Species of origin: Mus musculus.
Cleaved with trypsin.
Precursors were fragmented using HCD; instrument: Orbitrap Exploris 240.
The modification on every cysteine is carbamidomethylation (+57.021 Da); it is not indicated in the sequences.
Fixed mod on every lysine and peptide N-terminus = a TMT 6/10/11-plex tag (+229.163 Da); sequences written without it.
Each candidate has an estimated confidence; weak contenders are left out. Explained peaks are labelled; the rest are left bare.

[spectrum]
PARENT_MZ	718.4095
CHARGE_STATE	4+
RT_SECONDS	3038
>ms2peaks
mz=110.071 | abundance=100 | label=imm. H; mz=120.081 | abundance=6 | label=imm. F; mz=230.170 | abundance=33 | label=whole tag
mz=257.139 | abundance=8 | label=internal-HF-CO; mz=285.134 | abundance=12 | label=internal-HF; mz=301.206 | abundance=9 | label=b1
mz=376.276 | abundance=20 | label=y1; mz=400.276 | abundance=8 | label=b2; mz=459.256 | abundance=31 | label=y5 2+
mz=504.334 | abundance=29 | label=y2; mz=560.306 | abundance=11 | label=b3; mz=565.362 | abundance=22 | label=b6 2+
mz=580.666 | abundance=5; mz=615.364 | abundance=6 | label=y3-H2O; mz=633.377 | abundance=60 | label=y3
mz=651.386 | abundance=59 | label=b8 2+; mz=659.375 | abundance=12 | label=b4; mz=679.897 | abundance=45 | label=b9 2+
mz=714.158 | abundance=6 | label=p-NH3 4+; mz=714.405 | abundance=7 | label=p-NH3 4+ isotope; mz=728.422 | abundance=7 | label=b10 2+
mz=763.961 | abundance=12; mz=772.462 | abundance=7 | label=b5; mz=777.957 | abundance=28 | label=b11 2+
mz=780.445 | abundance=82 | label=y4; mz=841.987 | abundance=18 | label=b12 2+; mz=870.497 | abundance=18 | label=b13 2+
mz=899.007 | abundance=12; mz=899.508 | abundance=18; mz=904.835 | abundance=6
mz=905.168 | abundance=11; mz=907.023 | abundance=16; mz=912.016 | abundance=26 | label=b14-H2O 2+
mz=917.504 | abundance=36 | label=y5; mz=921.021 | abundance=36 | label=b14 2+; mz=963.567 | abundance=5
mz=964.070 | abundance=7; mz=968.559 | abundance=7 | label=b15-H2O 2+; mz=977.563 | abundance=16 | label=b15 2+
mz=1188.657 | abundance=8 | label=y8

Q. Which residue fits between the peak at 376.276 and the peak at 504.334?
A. Gap: 128.058 | Match: glutamine (Q) | Residue mass: 128.059

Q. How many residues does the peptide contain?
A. 20 residues in total.

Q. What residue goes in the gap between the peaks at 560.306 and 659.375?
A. Delta = 99.069; match: valine (V) (residue mass 99.068).

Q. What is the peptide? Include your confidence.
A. AVCVLKGDGPVQGTIHFEQK (0.99)